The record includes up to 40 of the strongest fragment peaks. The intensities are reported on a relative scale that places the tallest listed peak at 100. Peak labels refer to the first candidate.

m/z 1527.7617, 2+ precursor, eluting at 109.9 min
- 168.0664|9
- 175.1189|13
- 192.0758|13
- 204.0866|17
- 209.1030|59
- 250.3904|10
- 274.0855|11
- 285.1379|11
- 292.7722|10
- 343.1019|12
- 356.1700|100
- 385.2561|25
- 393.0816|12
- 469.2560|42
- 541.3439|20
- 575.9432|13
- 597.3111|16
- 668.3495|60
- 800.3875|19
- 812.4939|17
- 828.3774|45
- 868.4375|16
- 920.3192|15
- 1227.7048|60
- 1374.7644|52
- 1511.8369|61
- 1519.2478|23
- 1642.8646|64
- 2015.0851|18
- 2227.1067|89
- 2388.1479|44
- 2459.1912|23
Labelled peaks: 175.1189 [y(1) +R]; 385.2561 [y(3) +PI]; 541.3439 [y(5) +GV]; 812.4939 [y(8) +TVA]; 1227.7048 [y(12)]; 1374.7644 [y(13) +F]; 1511.8369 [y(14) +H]; 1642.8646 [y(15) +M]; 2227.1067 [y(20)]; 209.1030 [b(2) +AH]; 356.1700 [b(3) +F]; 469.2560 [b(4) +L]; 597.3111 [b(5) +Q]; 668.3495 [b(6) +A]; 828.3774 [b(7) +C(+57.02)]; 800.3875 [a(7)]; 1519.2478 [parent-NH3++]
Peptide call: AHFLQAC(+57.02)PDC(+57.02)LVMHFSNTITVAGVPIR
Confidence: near certain
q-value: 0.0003
Protein match: Saxitoxin and tetrodotoxin-binding protein 1 (LOC106611802, A0A1S3SU51)
Protein positions: 126-152
Neutral mass: 3053.509 Da

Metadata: The sample was obtained from Salmo salar. Sample details: material: blood plasma. The digest was prepared with trypsin. Acquisition instrument: Q Exactive.